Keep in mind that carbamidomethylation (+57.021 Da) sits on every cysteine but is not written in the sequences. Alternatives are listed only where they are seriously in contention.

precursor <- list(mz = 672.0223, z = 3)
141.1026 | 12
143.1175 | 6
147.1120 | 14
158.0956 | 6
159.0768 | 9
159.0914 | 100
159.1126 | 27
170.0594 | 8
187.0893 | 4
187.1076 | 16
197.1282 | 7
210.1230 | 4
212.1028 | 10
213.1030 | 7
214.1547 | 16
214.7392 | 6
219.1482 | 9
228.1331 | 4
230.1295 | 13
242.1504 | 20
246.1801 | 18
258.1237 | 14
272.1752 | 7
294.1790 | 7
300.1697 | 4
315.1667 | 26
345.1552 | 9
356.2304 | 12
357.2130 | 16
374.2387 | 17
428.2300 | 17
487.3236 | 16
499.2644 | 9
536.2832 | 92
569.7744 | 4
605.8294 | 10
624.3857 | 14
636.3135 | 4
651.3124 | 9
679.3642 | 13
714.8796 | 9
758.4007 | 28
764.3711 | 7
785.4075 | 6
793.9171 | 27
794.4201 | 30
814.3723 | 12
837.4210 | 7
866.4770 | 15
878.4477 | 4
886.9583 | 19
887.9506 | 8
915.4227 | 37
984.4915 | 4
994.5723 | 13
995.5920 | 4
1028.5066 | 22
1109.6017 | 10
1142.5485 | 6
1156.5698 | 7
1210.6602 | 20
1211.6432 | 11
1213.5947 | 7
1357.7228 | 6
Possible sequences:
1. AGIWASAFTDKNQHIQVK [confident]
Formula: C91H140N26O26 | Theoretical neutral mass: 2013.0432 Da | Backbone bonds with an ion: 14 of 17 | Protein: Uncharacterized protein (DPMN_153806, A0A9D4FQK8) | Precursor neutral mass: 2013.045 Da
Fragment assignments: 147.1120 -> y1+; 159.0768 -> internal-AS; 159.0914 -> imm. W; 214.1547 -> a3+; 228.1331 -> internal-QV; 230.1295 -> internal-WA-CO; 242.1504 -> b3+; 246.1801 -> y2+; 258.1237 -> internal-WA; 272.1752 -> internal-IW-CO; 300.1697 -> internal-IW; 345.1552 -> internal-WAS; 356.2304 -> y3-H2O+; 357.2130 -> y3-NH3+; 374.2387 -> y3+; 428.2300 -> b4+; 487.3236 -> y4+; 499.2644 -> b5+; 605.8294 -> y10++; 624.3857 -> y5+; 679.3642 -> y11++; 714.8796 -> y12++; 758.4007 -> y13++; 764.3711 -> b14++; 785.4075 -> y14-NH3++; 793.9171 -> y14++; 794.4201 -> y14++ M+1; 866.4770 -> y7+; 878.4477 -> y15-NH3++; 886.9583 -> y15++; 994.5723 -> y8+; 1109.6017 -> y9+; 1210.6602 -> y10+; 1357.7228 -> y11+

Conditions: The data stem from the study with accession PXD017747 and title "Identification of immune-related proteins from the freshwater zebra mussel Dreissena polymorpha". Source organism: Dreissena polymorpha. Enzyme: trypsin. Instrument = Q Exactive HF.